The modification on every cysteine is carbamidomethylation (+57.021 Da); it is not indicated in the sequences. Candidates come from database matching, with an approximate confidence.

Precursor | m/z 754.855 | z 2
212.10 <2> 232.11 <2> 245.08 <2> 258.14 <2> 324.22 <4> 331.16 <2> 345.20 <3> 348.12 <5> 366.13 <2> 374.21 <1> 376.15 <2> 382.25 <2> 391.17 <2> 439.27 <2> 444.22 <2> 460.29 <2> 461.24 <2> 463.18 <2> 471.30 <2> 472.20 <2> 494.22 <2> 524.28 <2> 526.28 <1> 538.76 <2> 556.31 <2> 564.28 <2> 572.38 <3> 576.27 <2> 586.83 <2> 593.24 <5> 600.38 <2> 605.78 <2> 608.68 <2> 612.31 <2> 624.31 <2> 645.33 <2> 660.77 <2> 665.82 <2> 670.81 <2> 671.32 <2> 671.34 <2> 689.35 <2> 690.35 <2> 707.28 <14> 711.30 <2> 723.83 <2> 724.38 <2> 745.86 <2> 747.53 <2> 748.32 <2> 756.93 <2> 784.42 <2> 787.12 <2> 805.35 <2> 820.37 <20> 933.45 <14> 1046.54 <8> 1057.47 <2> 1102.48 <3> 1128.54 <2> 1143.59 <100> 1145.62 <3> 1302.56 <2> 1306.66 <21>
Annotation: y_5 = 593.24, y_6 = 707.28, y_7 = 820.37, y_8 = 933.45, y_9 = 1046.54, y_10 = 1143.59, y_11 = 1306.66, b_3 = 366.13, b_4 = 463.18, b_5 = 576.27, b_6 = 689.35, y_3-H2O = 331.16, b_3-H2O = 348.12, b_6-H2O = 671.34, b_7-H2O = 784.42, prec-H2O++ = 745.86, internal DE = 245.08, internal SYPI = 461.24, internal INDE = 472.20
Possible peptides:
- DSYPILINDESDK, probability 0.90
PTMs: none | Molecular formula: C65H101N15O26 | Backbone bonds with an ion: 7 of 12 | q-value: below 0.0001 | From protein: ATP-dependent protease ATPase subunit HslU (hslU, Q57AH9) | Position in protein: 211-223 | Taxon: Brucella abortus | Order not fixed by the main ion series: D1-S2, D9-K13

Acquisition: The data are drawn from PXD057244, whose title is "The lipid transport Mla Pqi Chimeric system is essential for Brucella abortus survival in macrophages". Sample species: Brucella abortus. Sample details: material: cell lysate; extract: Strep-tag affinity pull-down of MpcA (MagStrep XT beads). The protein sample was treated with trypsin for digestion. Spectrometer: timsTOF Pro.